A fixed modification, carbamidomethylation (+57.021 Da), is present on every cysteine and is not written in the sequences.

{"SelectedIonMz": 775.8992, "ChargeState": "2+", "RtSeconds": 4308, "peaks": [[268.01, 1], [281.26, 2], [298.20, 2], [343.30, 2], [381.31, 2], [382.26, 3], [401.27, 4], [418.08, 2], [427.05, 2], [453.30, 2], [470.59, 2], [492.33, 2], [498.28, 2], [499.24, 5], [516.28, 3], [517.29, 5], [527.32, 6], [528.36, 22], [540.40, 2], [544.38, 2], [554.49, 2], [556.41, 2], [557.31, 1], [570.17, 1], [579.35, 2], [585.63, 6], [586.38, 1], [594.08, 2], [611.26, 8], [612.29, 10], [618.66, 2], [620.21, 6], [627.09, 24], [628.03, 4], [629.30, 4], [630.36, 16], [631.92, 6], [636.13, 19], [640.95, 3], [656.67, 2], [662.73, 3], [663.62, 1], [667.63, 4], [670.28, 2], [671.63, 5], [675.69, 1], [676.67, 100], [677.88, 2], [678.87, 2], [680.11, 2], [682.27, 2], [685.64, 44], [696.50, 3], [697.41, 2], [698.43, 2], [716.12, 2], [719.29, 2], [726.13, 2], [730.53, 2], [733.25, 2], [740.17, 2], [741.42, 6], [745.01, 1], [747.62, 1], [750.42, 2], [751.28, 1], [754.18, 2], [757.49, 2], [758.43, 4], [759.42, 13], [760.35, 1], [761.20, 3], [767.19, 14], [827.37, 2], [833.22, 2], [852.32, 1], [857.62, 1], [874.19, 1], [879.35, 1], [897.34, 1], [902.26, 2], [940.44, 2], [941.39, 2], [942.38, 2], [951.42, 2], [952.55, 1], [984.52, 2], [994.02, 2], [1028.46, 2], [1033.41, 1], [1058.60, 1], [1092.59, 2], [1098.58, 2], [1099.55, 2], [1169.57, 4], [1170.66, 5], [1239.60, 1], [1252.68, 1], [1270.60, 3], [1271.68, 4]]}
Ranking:
1) LMRPEAELSAATVY (0.99)
PTMs: none; Theoretical neutral mass: 1549.7810 Da; Error: +1.8 ppm; Matched intensity: 48%; Neutral mass: 1549.784 Da; Order not fixed by the main ion series: L1-R3, E5-E7, S9-A10
Peak identities:
* 382.26 = y3
* 401.27 = b3
* 498.28 = b4
* 611.26 = y6
* 627.09 = b5 or b12-H2O++
* 636.13 = b12++
* 676.67 = b13-H2O++
* 685.64 = b13++
* 767.19 = prec-H2O++
* 827.37 = b7
* 940.44 = b8
* 1098.58 = b10
* 1169.57 = b11
* 1270.60 = b12

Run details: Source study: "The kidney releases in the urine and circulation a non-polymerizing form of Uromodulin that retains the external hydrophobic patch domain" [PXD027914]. Sampled organism(s): Homo sapiens. The sample: method: Orbitrap Fusion Lumos, chymotrypsin digest, CID. The sample was digested using chymotrypsin. Fragmentation = CID. Fragment m/z values are accurate only to about 0.5.